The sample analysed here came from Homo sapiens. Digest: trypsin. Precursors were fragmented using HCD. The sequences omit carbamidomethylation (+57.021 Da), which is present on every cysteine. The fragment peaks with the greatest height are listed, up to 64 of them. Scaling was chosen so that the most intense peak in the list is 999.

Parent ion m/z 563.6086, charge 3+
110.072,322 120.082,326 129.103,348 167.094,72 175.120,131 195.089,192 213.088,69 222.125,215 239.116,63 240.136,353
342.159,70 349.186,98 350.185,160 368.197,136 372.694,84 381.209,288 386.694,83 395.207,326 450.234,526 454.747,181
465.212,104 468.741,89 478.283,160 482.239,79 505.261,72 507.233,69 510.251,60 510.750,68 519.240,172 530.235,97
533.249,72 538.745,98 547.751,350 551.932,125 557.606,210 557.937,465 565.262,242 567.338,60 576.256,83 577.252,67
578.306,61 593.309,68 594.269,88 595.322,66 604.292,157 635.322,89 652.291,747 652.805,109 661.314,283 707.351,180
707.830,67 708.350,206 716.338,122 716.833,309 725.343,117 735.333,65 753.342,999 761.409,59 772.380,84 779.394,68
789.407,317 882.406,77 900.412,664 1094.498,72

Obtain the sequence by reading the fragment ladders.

Neutral mass 1687.804 Da (precursor m/z 563.6086, 3+).

Series: y; read from: C-terminus; start: water plus a proton (19.018):
y1 175.120: +156.102 = R
y3 349.186: +174.066 = perhaps S + S
y4 450.234: +101.048 = T
y5 565.262: +115.028 = D
y6 652.291: +87.029 = S
y7 753.342: +101.051 = T
y8 900.412: +147.070 = F
y10 1094.498: +194.086 = maybe G + H, or P + P; order not shown
From the last y ion up to MH+: 594.31 = a gap that this step does not resolve

The b ladder begins at 1.007 (a proton) and is read from the N-terminus:
b ion 240.136: +239.129 = a gap that this step does not resolve
b ion 368.197: +128.061 = Q
b ion 482.239: +114.042 = N
b ion 595.322: +113.083 = L/I
b ion 789.407: +194.085 = maybe G + H; order not shown

Putting the steps together: <239.129>QNL<194.085>FTSDT<174.066>R. This is not a full sequence. Mass does not tell L from I, so L stands for either.

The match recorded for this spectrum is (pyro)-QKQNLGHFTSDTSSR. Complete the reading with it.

(pyro)-QK accounts for the 239.129 gap (calc. 239.127).
GH accounts for the 194.085 gap (calc. 194.080).
SS accounts for the 174.066 gap (calc. 174.064).
The whole peptide comes to 1687.791 Da, against 1687.804 measured.

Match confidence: almost certain
Peaks accounted for:
110.07  imm(H)
120.08  imm(F)
167.09  int GH-CO
175.12  y1
195.09  int GH
222.13  b2-H2O
240.14  b2
342.16  int GHF
349.19  y3
350.19  b3-H2O
368.20  b3
386.69  b7-NH3++
395.21  b7++
450.23  y4
465.21  b4-NH3
468.74  b8++
482.24  b4
510.75  b9-NH3++
519.24  y9++
538.75  y10-H2O++
547.75  y10++
557.61  parent-H2O+++
557.94  parent-NH3+++
565.26  y5
595.32  b5
604.29  y11++
635.32  b6-NH3
652.29  y6
652.81  y12-NH3++
661.31  y12++
716.34  y13-H2O++
716.83  y13-NH3++
725.34  y13++
735.33  y7-H2O
753.34  y7
761.41  a7
772.38  b7-NH3
789.41  b7
882.41  y8-H2O
900.41  y8
1094.50  y10